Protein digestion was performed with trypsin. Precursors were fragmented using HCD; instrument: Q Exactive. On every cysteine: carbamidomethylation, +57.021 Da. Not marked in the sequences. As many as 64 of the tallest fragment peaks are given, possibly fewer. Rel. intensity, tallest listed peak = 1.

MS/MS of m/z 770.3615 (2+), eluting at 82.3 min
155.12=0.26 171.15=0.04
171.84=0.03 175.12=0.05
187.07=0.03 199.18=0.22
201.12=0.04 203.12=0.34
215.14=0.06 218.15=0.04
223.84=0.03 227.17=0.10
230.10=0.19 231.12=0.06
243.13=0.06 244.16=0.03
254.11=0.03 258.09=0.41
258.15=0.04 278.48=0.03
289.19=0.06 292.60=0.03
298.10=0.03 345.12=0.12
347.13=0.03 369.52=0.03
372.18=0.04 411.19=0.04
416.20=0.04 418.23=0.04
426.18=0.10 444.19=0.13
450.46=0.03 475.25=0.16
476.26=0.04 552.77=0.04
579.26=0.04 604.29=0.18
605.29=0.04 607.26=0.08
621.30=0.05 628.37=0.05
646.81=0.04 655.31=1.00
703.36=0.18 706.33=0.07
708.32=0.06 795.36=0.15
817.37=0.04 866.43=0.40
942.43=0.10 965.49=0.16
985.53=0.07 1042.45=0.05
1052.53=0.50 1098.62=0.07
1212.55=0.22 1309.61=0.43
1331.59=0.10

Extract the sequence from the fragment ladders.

The precursor's neutral mass is 1538.708 Da, given m/z 770.3615 and charge 2+.

With water plus a proton (19.018) as the starting point, the y ladder from the C-terminus reads:
y2 218.15: +199.13 = possibly A + K (order not shown)
y3 289.19: +71.04 = A
y4 418.23: +129.04 = E
y5 475.25: +57.02 = G
y6 604.29: +129.04 = E
y7 703.36: +99.07 = V
y8 866.43: +163.07 = Y
y9 965.49: +99.06 = V
y10 1052.53: +87.04 = S
y11 1212.55: +160.02 = C(+57.02)
y12 1309.61: +97.06 = P
The whole peptide (MH+) lies 230.11 above the last y ion, matching possibly E + T, or M + V (order not shown)

Combined: (230.11 Da)PCSVYVEGEA(199.13 Da). These steps give only the mass of each gap.

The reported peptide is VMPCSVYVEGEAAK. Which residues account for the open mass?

VM weighs 230.109, for the gap of 230.11.
AK weighs 199.132, for the gap of 199.13.
The whole peptide comes to 1538.711 Da, against 1538.708 measured.

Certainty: 99%
Matched peaks: 187.07: internal EG, 201.12: y2-NH3, 203.12: a2, 218.15: y2, 230.10: internal PC-CO, 231.12: b2, 258.09: internal PC, 289.19: y3, 345.12: internal PCS, 418.23: y4, 444.19: internal PCSV, 475.25: y5, 604.29: y6, 655.31: y12(2+), 703.36: y7, 866.43: y8, 965.49: y9, 1052.53: y10, 1212.55: y11, 1309.61: y12